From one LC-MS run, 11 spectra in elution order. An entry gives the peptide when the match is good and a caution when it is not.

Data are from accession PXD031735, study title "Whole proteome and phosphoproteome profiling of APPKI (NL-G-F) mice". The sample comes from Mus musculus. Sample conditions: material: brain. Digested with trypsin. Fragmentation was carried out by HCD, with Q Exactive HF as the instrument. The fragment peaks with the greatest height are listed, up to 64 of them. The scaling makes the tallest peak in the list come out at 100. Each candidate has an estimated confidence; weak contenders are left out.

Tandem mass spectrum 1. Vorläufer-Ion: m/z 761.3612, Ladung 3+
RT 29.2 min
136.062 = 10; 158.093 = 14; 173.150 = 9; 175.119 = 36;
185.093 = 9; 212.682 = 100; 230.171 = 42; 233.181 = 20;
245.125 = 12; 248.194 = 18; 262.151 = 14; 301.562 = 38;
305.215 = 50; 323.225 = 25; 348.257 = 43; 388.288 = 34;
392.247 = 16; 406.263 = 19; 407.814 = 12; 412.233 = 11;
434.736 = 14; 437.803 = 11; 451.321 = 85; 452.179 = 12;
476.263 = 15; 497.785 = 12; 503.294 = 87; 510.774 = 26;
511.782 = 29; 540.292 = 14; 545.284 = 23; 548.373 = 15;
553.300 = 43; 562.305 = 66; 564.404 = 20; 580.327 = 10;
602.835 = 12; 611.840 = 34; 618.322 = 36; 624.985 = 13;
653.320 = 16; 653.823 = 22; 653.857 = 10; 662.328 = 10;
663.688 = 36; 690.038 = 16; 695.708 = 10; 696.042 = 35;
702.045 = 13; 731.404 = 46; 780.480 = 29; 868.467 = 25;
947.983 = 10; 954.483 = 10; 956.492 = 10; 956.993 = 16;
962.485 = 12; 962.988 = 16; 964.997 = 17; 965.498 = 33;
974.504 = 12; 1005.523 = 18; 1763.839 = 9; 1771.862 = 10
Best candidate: [+304.2071]-TSSSRQS[+79.9663]ST[+79.9663]DSELK[+304.2071] with an M+1 precursor
Est. probability: 40%
Close rivals: [+304.2071]-TSSSRQS[+79.9663]S[+79.9663]TDSELK[+304.2071] with an M+1 precursor (35%); [+304.2071]-TSSSRQS[+79.9663]STDS[+79.9663]ELK[+304.2071] with an M+1 precursor (10%)
The fragments leave the site open.
Peak assignments for the leading candidate:
451.321 → y1+
305.215 → intact tag
780.480 → y4+
510.774 → b7-H3PO4++
564.404 → y2+
406.263 → b1+
476.263 → b6++
412.233 → b5++
580.327 → b3+

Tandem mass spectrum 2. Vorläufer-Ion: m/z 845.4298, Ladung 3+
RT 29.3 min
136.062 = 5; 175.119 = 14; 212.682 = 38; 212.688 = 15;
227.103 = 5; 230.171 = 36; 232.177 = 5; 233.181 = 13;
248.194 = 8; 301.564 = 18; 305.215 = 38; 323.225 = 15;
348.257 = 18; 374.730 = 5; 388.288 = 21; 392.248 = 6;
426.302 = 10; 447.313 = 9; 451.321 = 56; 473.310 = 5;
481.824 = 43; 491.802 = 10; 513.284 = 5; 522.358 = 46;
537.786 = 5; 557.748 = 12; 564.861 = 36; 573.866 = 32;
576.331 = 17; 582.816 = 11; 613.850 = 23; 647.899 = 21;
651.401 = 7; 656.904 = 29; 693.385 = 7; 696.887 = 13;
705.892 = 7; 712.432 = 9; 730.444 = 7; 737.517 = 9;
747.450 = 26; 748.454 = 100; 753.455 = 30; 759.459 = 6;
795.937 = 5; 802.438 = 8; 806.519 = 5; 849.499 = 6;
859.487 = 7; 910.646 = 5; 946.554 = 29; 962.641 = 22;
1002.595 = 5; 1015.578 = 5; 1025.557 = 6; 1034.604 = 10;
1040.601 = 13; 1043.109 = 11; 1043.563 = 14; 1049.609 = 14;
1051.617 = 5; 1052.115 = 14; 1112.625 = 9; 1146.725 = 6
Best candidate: [+304.2071]-K[+304.2071]RS[+79.9663]PS[+79.9663]PS[+79.9663]PTPEAK[+304.2071]
Est. probability: 90%
Close rivals: [+304.2071]-K[+304.2071]RS[+79.9663]PS[+79.9663]PSPT[+79.9663]PEAK[+304.2071] (5%)
The fragments leave the site open.
Peak assignments for the leading candidate:
748.454 → y4+
451.321 → y1+
522.358 → y2+
481.824 → b3-H3PO4++
305.215 → intact tag
946.554 → y6+
613.850 → b5-H3PO4++
962.641 → b3-H3PO4+
737.517 → b1+
447.313 → b2++
1112.625 → y8-H3PO4+
651.401 → y3+
730.444 → y4-H2O+
849.499 → y5+
374.730 → y4++
1015.578 → y7-H3PO4+

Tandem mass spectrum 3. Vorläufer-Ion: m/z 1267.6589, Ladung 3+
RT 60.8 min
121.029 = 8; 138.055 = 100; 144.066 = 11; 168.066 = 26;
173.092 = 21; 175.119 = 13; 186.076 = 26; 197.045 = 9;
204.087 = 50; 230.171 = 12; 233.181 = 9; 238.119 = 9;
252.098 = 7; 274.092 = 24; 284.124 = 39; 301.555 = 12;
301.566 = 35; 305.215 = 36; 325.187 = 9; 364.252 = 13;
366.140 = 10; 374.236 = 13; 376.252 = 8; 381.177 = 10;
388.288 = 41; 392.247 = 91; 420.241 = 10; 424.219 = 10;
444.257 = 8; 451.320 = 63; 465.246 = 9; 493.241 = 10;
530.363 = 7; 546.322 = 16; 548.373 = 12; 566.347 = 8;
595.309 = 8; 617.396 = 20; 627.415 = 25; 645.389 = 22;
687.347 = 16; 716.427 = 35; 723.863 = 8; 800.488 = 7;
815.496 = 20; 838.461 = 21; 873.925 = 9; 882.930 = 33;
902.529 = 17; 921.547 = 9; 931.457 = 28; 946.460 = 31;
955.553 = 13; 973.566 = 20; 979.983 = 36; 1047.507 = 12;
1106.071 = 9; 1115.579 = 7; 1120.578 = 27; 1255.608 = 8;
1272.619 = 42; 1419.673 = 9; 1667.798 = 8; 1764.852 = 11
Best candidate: [+304.2071]-SPGVAVSAPPK[+304.2071]PQS[+79.9663]PAQNAASSQDGSQDK[+304.2071] with an M+2 precursor
Est. probability: 80%
Close rivals: something unlisted (20%)
Peak assignments:
392.247 → b1+
451.320 → y1+
305.215 → intact tag
716.427 → b5+
627.415 → int. PPK[+304.2071]
645.389 → b4+
838.461 → y5+
973.566 → b8+
815.496 → b6+
617.396 → a4+
902.529 → b7+
546.322 → b3+
364.252 → a1+
955.553 → b8-H2O+
325.187 → int. PGVA
1255.608 → y9+
566.347 → y2+
800.488 → b11++

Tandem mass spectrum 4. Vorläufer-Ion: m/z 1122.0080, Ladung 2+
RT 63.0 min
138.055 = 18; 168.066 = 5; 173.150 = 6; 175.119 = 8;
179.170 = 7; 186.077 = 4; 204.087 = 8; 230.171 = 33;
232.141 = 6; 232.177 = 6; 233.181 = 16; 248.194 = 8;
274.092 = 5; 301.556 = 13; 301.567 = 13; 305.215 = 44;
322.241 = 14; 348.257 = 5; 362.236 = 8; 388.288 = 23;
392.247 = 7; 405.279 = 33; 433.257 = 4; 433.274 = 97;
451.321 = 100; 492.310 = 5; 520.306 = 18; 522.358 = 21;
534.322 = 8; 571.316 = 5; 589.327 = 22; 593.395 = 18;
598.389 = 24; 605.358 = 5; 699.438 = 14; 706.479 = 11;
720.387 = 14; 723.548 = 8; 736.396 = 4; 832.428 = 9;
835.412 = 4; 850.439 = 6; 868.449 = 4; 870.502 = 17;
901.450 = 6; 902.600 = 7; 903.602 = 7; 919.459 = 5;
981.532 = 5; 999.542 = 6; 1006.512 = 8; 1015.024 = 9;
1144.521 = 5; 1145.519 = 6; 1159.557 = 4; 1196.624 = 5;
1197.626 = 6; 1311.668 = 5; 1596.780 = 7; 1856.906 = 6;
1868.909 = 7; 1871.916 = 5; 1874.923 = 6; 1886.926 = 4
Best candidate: [+304.2071]-QSS[+79.9663]FNS[+79.9663]QEGNTFK[+304.2071] with an M+1 precursor
Est. probability: 98%
Peak assignments:
451.321 → y1+
433.274 → b1+
305.215 → intact tag
405.279 → a1+
598.389 → y2+
589.327 → b3-H3PO4+
520.306 → b2+
870.502 → y5+
699.438 → y3+
999.542 → y6+
850.439 → b5-H3PO4+
1197.626 → y8-H3PO4+ isotope
981.532 → y6-H2O+
1196.624 → y8-H3PO4+
492.310 → a2+
736.396 → b4-H3PO4+

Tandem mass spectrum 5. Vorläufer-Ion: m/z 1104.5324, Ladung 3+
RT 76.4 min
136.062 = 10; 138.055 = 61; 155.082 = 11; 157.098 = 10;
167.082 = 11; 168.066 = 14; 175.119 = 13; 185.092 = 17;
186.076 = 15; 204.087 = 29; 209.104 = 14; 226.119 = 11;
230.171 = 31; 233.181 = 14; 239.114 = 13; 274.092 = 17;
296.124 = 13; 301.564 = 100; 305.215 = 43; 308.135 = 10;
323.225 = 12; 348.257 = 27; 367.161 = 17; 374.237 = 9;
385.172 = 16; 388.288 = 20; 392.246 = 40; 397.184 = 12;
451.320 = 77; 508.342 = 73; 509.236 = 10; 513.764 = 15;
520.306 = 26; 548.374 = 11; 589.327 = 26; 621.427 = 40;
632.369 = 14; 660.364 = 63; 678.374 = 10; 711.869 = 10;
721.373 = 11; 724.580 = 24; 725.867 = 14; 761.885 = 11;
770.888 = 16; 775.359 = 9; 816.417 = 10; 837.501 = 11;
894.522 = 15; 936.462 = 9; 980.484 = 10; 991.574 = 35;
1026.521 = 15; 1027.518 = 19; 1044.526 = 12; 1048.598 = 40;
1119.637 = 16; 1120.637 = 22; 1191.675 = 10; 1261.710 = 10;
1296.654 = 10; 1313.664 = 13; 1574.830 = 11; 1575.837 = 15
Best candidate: [+304.2071]-SQSAS[+79.9663]S[+79.9663]IDVSTHAPSEAAAGPGSELGK[+304.2071] with an M+2 precursor
Est. probability: 40%
Close rivals: [+304.2071]-SQSAS[+79.9663]SIDVS[+79.9663]THAPSEAAAGPGSELGK[+304.2071] with an M+2 precursor (15%); [+304.2071]-SQSASS[+79.9663]IDVS[+79.9663]THAPSEAAAGPGSELGK[+304.2071] with an M+2 precursor (10%); [+304.2071]-SQSAS[+79.9663]SIDVST[+79.9663]HAPSEAAAGPGSELGK[+304.2071] with an M+2 precursor (10%); something unlisted (25%)
The fragments leave the site open.
Peak assignments for the leading candidate:
451.320 → y1+
508.342 → y2+
660.364 → b4-H2O+
305.215 → intact tag
1048.598 → y8+
621.427 → y3+
392.246 → b1+
991.574 → y7+
589.327 → b3-H2O+
520.306 → b2+
1120.637 → y9+ isotope
1119.637 → y9+
385.172 → int. APSE
1575.837 → y14+ isotope
894.522 → y6+
397.184 → int. STHA
226.119 → int. AGP
837.501 → y5+
1574.830 → y14+
678.374 → b4+
1261.710 → y11+

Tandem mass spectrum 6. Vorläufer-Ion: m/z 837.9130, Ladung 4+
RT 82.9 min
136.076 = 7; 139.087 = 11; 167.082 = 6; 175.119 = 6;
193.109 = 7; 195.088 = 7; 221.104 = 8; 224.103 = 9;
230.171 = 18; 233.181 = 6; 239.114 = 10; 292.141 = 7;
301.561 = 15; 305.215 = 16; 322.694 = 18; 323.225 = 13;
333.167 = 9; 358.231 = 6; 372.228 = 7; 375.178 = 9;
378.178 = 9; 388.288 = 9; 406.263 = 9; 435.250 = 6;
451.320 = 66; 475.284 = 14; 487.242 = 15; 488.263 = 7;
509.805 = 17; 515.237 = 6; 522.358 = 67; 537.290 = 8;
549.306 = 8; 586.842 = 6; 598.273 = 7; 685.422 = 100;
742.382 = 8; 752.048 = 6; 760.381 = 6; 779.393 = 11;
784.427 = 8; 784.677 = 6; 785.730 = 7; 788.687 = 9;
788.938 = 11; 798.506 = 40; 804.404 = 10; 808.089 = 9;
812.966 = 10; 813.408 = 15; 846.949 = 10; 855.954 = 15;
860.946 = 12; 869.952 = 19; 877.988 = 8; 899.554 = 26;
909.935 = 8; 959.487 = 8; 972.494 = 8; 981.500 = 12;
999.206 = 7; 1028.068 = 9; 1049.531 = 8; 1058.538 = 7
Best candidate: [+304.2071]-TS[+79.9663]SESIYSRPGSSIPGS[+79.9663]PGHTIYAK[+304.2071] with an M+1 precursor
Est. probability: 35%
Close rivals: [+304.2071]-TSS[+79.9663]ESIYSRPGSSIPGS[+79.9663]PGHTIYAK[+304.2071] with an M+1 precursor (10%); [+304.2071]-TSSES[+79.9663]IYSRPGSSIPGS[+79.9663]PGHTIYAK[+304.2071] with an M+1 precursor (5%); something unlisted (50%)
The fragments leave the site open.
Peak assignments for the leading candidate:
685.422 → y3+
522.358 → y2+
451.320 → y1+
798.506 → y4+
899.554 → y5+
869.952 → b14-H3PO4++
509.805 → y6-H2O++
305.215 → intact tag
813.408 → b13-H3PO4++
475.284 → b2-H3PO4+
239.114 → int. HT
406.263 → b1+
221.104 → int. HT-H2O
909.935 → b14-H2O++
292.141 → int. PGH
195.088 → int. GH
136.076 → Y immonium
586.842 → y8-H2O++

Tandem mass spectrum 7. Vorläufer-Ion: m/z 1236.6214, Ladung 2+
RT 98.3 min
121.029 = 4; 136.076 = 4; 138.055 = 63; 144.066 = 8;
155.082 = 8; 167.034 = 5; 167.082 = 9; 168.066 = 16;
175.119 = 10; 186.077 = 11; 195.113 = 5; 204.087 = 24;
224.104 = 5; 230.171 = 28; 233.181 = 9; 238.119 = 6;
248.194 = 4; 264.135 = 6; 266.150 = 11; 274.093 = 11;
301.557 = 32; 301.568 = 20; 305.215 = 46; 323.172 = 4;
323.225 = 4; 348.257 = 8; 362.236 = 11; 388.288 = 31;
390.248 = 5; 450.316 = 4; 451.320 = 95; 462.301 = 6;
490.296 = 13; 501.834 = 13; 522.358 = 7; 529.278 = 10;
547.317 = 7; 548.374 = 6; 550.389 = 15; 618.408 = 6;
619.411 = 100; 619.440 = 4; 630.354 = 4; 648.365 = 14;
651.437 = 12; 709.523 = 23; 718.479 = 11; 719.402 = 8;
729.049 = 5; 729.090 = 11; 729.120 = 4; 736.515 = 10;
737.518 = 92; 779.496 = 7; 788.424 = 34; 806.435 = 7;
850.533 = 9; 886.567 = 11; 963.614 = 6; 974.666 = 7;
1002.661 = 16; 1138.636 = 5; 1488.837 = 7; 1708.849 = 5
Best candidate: [+304.2071]-GQGTASPGS[+79.9663]VS[+79.9663]DLAQTVK[+304.2071] with an M+1 precursor
Est. probability: 45%
Close rivals: [+304.2071]-GQGTAS[+79.9663]PGS[+79.9663]VSDLAQTVK[+304.2071] with an M+1 precursor (20%); [+304.2071]-GQGTAS[+79.9663]PGSVS[+79.9663]DLAQTVK[+304.2071] with an M+1 precursor (20%)
The fragments leave the site open.
Peak assignments for the leading candidate:
451.320 → y1+
305.215 → intact tag
788.424 → b6-H2O+
550.389 → y2+
648.365 → b4+
490.296 → b2+
651.437 → y3+
362.236 → b1+
850.533 → y5+
719.402 → b5+
779.496 → y4+
806.435 → b6+
547.317 → b3+
462.301 → a2+
963.614 → y6+
630.354 → b4-H2O+

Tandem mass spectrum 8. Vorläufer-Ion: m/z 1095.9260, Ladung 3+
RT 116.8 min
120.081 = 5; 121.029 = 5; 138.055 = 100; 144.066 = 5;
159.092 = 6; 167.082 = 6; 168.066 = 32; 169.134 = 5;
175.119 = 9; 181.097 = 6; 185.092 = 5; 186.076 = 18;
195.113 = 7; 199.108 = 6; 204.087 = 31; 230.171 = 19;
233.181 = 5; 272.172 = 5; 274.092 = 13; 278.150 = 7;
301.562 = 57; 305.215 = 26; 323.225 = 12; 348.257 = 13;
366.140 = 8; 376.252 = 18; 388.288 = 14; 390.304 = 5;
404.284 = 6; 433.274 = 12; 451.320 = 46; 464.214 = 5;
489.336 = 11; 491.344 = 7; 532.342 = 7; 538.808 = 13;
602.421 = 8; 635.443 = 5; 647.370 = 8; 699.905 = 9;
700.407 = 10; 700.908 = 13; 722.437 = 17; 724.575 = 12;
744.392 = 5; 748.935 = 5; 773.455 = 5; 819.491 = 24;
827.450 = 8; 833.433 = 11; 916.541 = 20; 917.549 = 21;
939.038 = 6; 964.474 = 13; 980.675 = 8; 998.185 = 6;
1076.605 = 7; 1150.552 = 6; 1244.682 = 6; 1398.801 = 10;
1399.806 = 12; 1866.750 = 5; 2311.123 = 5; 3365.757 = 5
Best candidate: [+304.2071]-QVDEGMWPPPNNLLNQS[+79.9663]PK[+304.2071]K[+304.2071] with an M+1 precursor
Est. probability: 75%
Close rivals: something unlisted (25%)
Peak assignments:
451.320 → y1+
305.215 → intact tag
964.474 → b6+
433.274 → b1+
833.433 → b5+
647.370 → b3+
980.675 → y3+
532.342 → b2+
159.092 → W immonium
1150.552 → b7+

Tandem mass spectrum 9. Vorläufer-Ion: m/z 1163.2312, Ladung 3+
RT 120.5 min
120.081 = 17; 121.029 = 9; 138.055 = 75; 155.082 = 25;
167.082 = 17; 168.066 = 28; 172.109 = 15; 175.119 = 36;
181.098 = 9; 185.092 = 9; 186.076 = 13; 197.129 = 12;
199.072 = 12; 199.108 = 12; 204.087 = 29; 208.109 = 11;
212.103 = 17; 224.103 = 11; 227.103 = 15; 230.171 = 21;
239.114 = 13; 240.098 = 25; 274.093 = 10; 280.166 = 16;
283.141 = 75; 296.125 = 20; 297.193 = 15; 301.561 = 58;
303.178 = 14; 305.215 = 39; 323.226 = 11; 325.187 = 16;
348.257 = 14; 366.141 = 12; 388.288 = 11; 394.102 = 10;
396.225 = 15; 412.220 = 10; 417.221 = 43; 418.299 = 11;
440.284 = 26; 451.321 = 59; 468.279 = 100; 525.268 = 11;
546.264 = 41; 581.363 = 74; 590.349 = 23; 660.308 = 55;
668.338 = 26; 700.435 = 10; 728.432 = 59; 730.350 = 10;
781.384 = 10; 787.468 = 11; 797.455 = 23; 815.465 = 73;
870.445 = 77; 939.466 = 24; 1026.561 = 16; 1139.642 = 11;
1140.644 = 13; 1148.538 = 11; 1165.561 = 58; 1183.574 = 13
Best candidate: [+304.2071]-YIFSPGGLSESPGQLEQQPES[+79.9663]PLNENQR with an M+2 precursor
Est. probability: 90%
Peak assignments:
468.279 → b1+
870.445 → y7+
283.141 → int. PGQ
581.363 → b2+
815.465 → b4+
728.432 → b3+
1165.561 → y10-H3PO4+
660.308 → y5+
417.221 → y3+
546.264 → y4+
305.215 → intact tag
175.119 → y1+
440.284 → a1+
155.082 → int. PG
939.466 → y8-H3PO4+
797.455 → b4-H2O+
212.103 → int. PGG
120.081 → F immonium
167.082 → int. SP-H2O
325.187 → int. PLN
1026.561 → b7+
396.225 → int. PGQL
227.103 → int. PE
303.178 → y2+
1140.644 → b8+ isotope
199.108 → int. PE-CO
787.468 → a4+
1139.642 → b8+
525.268 → int. PGQLE
700.435 → a3+
394.102 → int. PES[+79.9663]
412.220 → int. PGGLS
185.092 → int. SP

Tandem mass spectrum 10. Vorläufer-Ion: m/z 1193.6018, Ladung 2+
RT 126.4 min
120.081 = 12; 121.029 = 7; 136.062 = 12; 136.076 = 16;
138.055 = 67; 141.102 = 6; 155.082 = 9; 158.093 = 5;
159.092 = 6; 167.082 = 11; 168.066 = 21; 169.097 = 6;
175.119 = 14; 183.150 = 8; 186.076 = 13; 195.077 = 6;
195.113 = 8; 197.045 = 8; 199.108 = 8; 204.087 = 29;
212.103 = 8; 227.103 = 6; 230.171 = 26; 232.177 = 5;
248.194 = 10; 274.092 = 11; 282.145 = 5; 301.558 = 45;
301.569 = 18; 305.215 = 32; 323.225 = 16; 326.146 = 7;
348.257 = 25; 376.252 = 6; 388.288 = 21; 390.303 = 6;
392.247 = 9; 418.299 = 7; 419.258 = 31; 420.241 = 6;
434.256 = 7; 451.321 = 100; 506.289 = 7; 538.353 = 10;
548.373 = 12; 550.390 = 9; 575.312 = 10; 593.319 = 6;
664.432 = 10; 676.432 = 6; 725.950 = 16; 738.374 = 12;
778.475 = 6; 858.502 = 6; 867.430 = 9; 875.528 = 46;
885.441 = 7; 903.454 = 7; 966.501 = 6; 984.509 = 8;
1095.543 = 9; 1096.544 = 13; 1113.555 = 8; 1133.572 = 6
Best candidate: [+304.2071]-NSS[+79.9663]YFVEWIPNNVK[+304.2071] with an M+1 precursor
Est. probability: 80%
Close rivals: something unlisted (20%)
Peak assignments:
451.321 → y1+
875.528 → y5+
305.215 → intact tag
419.258 → b1+
136.076 → Y immonium
120.081 → F immonium
738.374 → b4-H3PO4+
575.312 → b3-H3PO4+
664.432 → y3+
550.390 → y2+
984.509 → b6-H3PO4+
1113.555 → b7-H3PO4+
885.441 → b5-H3PO4+
506.289 → b2+
326.146 → int. PNN
858.502 → y5-NH3+
778.475 → y4+
159.092 → W immonium

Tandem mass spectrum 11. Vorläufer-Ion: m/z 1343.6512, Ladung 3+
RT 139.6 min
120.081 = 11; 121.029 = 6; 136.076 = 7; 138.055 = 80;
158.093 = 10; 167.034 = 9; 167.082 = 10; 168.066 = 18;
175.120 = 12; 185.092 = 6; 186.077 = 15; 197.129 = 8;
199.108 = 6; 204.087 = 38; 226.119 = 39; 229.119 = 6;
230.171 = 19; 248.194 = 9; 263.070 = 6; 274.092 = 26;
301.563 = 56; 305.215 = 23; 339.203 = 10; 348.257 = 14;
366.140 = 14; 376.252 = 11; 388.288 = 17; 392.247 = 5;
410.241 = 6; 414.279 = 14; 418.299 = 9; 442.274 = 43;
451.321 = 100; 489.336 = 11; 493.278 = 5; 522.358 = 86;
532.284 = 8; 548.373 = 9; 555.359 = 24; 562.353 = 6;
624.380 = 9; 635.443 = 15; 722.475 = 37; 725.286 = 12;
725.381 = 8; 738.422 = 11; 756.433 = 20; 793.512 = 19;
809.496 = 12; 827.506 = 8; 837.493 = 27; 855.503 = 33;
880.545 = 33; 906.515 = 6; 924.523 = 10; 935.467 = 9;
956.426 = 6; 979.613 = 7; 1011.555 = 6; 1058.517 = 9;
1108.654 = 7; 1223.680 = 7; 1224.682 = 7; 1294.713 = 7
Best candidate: [+304.2071]-HLSNVS[+79.9663]STGSIDM[+15.9949]VDS[+79.9663]PQLATLADEVSASLAK[+304.2071] with an M+1 precursor
Est. probability: 20%
Close rivals: [+304.2071]-HLSNVSS[+79.9663]TGSIDM[+15.9949]VDS[+79.9663]PQLATLADEVSASLAK[+304.2071] with an M+1 precursor (15%); [+304.2071]-HLSNVSST[+79.9663]GSIDM[+15.9949]VDS[+79.9663]PQLATLADEVSASLAK[+304.2071] with an M+1 precursor (10%); [+304.2071]-HLSNVSSTGS[+79.9663]IDM[+15.9949]VDS[+79.9663]PQLATLADEVSASLAK[+304.2071] with an M+1 precursor (10%); something unlisted (45%)
The fragments leave the site open.
Peak assignments for the leading candidate:
451.321 → y1+
522.358 → y2+
442.274 → b1+
226.119 → int. PQ
722.475 → y4+
880.545 → y6+
855.503 → b5+
837.493 → b5-H2O+
555.359 → b2+
305.215 → intact tag
756.433 → b4+
793.512 → y5+
635.443 → y3+
414.279 → a1+
738.422 → b4-H2O+
339.203 → int. PQL
924.523 → b6-H3PO4+
624.380 → b3-H2O+
827.506 → a5+
1108.654 → y8+
1294.713 → y10+
1224.682 → y9+ isotope
1223.680 → y9+
979.613 → y7+
263.070 → int. DM[+15.9949]
410.241 → int. PQLA
1011.555 → b7-H3PO4+
229.119 → int. ID